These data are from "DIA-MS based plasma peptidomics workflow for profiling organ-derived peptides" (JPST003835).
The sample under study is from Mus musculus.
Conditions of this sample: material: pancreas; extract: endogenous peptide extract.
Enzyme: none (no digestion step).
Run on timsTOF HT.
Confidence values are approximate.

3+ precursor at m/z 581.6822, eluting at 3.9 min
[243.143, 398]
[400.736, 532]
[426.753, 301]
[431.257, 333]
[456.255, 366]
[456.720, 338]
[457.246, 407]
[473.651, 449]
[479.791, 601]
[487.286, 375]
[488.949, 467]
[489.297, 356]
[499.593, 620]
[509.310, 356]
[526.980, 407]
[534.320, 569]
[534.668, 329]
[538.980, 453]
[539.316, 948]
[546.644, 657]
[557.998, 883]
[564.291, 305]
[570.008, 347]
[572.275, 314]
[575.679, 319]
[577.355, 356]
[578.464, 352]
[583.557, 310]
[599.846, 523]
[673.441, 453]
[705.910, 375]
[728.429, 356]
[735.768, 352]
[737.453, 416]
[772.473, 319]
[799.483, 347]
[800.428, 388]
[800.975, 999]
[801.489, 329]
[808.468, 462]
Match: AAGAGKVTKSAQKAQKAK
Confidence in the match: 0.90
Modified residues: none
Monoisotopic mass: 1742.0163 Da
Precursor mass error: +4.9 ppm
Bond coverage: 7 of 17
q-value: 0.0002
Protein: Elongation factor 1-alpha 1 (Eef1a1, P10126)
Protein's organism: Mus musculus
Precursor neutral mass: 1742.025 Da
Peak identities: {"456.255": "b6", "534.320": "y16+++", "557.998": "y17+++", "575.679": "parent-H2O+++", "599.846": "b13++", "673.441": "y6", "728.429": "y14-NH3++", "772.473": "y15++", "800.975": "y16++", "801.489": "y7"}